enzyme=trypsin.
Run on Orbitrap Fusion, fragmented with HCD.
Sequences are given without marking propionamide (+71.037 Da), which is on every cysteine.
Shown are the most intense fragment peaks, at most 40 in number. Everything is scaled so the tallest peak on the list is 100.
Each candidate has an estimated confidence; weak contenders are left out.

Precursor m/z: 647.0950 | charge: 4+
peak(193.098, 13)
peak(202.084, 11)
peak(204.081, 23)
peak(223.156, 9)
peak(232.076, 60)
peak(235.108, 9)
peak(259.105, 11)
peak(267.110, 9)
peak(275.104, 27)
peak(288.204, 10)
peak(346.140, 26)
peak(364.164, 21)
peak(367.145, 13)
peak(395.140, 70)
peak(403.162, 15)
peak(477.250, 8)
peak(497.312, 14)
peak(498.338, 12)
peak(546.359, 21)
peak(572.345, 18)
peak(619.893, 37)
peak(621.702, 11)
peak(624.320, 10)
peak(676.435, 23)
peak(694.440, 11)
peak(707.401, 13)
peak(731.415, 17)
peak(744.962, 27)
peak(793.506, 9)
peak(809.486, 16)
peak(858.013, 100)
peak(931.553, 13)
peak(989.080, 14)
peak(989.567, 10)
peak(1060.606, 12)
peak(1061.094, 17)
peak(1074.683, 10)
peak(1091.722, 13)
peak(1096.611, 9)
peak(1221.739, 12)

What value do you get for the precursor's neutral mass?
Result 2584.351 Da; calc: (m/z − 1.00728) × 4.

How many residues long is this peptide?
23 residues long.

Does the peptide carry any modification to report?
Negative.

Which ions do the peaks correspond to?
288.20 y_2 +IR; 498.34 y_4 +PI; 546.36 y_10 2+; 619.89 y_11 2+ +F; 676.44 y_12 2+ +I; 744.96 y_13 2+ +H; 809.49 y_14 2+ +E; 858.01 y_15 2+ +P; 572.35 y_15 3+; 931.55 y_16 2+ +F; 1060.61 y_19 2+ +GSN; 707.40 y_19 3+; 232.08 b_2 +CG; 395.14 b_3 +Y; 694.44 y_6-NH3; 793.51 y_7-NH3; 1074.68 y_10-NH3; 204.08 a_2; 367.15 a_3; 202.08 int(SN); 235.11 int(YA); 259.11 int(GSN); 267.11 int(EH); 364.16 int(PEH); 477.25 int(PEHI); 624.32 int(PEHIF)

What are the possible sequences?
#1 CGYAGSNFPEHIFPALVGRPIIR (0.99)